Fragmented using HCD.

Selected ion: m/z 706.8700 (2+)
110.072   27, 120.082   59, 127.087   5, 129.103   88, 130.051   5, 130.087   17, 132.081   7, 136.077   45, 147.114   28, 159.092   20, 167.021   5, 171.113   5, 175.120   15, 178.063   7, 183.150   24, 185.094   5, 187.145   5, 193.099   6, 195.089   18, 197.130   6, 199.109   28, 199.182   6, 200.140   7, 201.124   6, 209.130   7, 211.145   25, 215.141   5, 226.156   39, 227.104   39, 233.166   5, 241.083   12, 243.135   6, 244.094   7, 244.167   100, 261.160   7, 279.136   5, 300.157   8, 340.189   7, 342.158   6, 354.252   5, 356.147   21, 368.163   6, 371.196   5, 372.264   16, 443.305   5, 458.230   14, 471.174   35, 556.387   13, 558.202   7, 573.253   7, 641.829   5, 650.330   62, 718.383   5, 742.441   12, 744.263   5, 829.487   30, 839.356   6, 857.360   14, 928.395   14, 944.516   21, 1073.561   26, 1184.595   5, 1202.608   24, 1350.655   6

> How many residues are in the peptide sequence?
The peptide is 13 residues long.

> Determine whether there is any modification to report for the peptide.
The answer is no.

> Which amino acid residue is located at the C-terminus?
Lysine, K.

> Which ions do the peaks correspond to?
y1-H2O: 129.10
y1-NH3: 130.09
y1: 147.11
a2: 183.15
b2: 211.15
y2-H2O: 226.16
y2: 244.17
int. GEL: 300.16
b3: 340.19
y3-H2O: 354.25
int. PEE: 356.15
int. GELA: 371.20
y3: 372.26
y4: 443.31
int. PEED: 471.17
y5: 556.39
y12^2: 650.33
y7: 742.44
y8: 829.49
b8-H2O: 839.36
b8: 857.36
y9: 944.52
y10: 1073.56
y11-H2O: 1184.60
y11: 1202.61

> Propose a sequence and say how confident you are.
LPEEDSGELAKPK
Chance of being right: 99%

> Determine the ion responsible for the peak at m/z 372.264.
The ion observed at m/z 372.264 is y3. It represents the last 3 residues (KPK), charge 1+.

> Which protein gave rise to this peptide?
Serine-threonine kinase receptor-associated protein (STRAP, Q9Y3F4), residues 307 to 319.